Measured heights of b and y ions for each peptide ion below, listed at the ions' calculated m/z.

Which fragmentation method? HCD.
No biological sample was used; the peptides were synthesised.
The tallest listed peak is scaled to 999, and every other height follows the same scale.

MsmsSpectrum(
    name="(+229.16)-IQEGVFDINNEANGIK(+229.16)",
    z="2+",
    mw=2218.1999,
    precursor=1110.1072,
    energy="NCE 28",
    mz_array=[343.254,376.276,471.313,489.360,546.381,600.355,657.377,660.424,731.461,756.445,860.504,903.514,938.984,974.547,1018.541,1088.590,1131.625,1201.674,1245.668,1316.701,1359.711,1463.769,1488.753,1559.790,1619.859,1673.833,1748.902,1876.960],
    intensity_array=[500,979,300,120,390,549,150,280,410,500,130,260,130,170,999,400,290,719,130,210,60,260,130,80,150,60,90,50],
    ion=["b1","y1","b2","y2","y3","b3","b4","y4","y5","b5","y6","b6","y15++","y7","b7","y8","b8","y9","b9","y10","b10","y11","b11","b12","y13","b13","y14","y15"]
)

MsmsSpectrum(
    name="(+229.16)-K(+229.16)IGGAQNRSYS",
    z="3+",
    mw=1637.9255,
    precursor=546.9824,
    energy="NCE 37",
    mz_array=[269.113,294.218,350.760,379.270,407.781,443.300,507.329,564.351,939.428,1052.512],
    intensity_array=[250,749,500,250,250,749,999,749,749,500],
    ion=["y2","b1++","b2++","b3++","b4++","b5++","b6++","b7++","y9","y10"]
)

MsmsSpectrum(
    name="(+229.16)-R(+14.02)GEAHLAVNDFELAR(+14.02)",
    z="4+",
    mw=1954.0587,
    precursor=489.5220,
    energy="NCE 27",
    mz_array=[189.135,260.172,265.487,303.182,325.187,326.861,359.884,373.256,397.727,397.898,436.240,439.722,454.269,485.263,489.788,502.298,528.277,539.322,596.343,649.367,653.857,727.391,764.394,791.912,794.447,878.437,977.505],
    intensity_array=[50,110,30,150,40,260,80,310,529,130,500,20,310,100,999,430,20,220,80,200,450,40,140,30,10,140,30],
    ion=["y1","y2","b5+++","b6+++","y5++","b7+++","b8+++","y3","b5++","b9+++","b10+++","y7++","b6++","b11+++","b7++","y4","b12+++","b8++","b9++","y5","b10++","b11++","y6","b12++","b5","y7","y8"]
)

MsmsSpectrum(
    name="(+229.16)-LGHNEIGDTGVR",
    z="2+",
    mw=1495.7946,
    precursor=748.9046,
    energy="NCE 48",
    mz_array=[175.119,274.187,331.209,343.254,400.276,432.257,533.280,537.335,547.283,604.305,651.378,717.389,780.420,846.432,960.474,1065.553],
    intensity_array=[649,50,120,300,390,999,20,280,40,60,160,90,100,30,50,30],
    ion=["y1","y2","y3","b1","b2","y4","b8++","b3","y5","y6","b4","y7","b5","y8","y9","b8"]
)

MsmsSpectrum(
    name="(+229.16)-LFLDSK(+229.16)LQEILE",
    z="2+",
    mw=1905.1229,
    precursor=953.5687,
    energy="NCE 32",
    mz_array=[261.145,343.254,490.323,581.865,603.407,638.407,702.437,718.434,766.958,805.466,823.500,880.042,1101.672,1188.704,1275.808,1303.731,1416.815,1563.883],
    intensity_array=[20,220,130,90,80,110,220,310,999,20,889,589,20,110,20,50,40,40],
    ion=["y2","b1","b2","b6++","b3","b7++","b8++","b4","b9++","b5","b10++","b11++","y7","y8","b7","y9","y10","y11"]
)

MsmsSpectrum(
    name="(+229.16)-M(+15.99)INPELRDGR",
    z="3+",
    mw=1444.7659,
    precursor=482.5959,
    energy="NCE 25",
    mz_array=[175.119,232.140,308.680,347.167,377.206,421.728,478.749,490.290,535.291,550.310,604.333,607.824,636.334,830.428],
    intensity_array=[30,709,999,30,30,40,20,30,50,30,110,849,30,270],
    ion=["y1","y2","y5++","y3","b1","y7++","y8++","b2","y9++","b7++","b3","b8++","b9++","b5"]
)

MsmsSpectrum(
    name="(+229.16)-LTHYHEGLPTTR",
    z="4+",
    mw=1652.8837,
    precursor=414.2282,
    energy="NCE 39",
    mz_array=[175.119,237.637,276.167,291.184,294.179,294.499,337.513,343.254,356.521,372.716,377.214,394.215,441.245,444.302,474.267,505.766,534.277,581.361,644.373,744.424],
    intensity_array=[390,360,260,150,10,50,50,220,120,80,849,20,320,400,999,210,519,769,20,529],
    ion=["y1","y4++","y2","b3++","y5++","b5+++","b6+++","b1","b7+++","b4++","y3","b8+++","b5++","b2","y4","b6++","b7++","b3","y6","b4"]
)